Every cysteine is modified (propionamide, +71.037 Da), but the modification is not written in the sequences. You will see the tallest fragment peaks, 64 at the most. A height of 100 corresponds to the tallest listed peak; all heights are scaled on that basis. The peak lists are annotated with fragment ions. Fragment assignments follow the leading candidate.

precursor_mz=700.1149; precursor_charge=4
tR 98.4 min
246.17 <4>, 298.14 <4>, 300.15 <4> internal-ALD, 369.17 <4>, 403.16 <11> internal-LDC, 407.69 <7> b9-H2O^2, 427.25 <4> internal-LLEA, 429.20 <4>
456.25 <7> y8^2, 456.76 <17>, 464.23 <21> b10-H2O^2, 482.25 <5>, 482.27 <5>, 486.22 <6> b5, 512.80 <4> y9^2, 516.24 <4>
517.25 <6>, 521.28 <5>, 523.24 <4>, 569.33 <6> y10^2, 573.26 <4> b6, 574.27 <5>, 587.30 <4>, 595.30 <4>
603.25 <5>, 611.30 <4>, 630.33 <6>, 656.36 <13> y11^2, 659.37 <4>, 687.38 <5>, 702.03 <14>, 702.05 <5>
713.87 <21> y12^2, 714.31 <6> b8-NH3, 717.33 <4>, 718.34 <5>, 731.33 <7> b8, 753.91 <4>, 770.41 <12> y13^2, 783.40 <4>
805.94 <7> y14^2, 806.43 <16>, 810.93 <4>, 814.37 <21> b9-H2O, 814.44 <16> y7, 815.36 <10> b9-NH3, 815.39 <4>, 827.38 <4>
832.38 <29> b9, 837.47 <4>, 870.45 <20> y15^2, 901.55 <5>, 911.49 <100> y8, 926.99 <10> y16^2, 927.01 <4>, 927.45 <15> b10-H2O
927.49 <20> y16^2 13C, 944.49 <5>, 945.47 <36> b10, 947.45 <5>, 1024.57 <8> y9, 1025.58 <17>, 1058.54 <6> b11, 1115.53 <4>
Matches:
- KDGNASGTTLLEALDCILPPTRPTDK (99%)
Mods: only the fixed ones
Formula: C119H201N33O42S
Calculated monoisotopic mass: 2796.4328 Da
Precursor mass error: -0.8 ppm
Cleavages seen: 14 of 25

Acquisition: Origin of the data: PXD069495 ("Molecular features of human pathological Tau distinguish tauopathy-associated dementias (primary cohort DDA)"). Sample origin: Homo sapiens. Sample details: material: cerebral cortex; clinical group: chronic traumatic encephalopathy; extract: sarkosyl-insoluble fraction. Protease for the digest: trypsin. Acquisition was done on timsTOF Pro.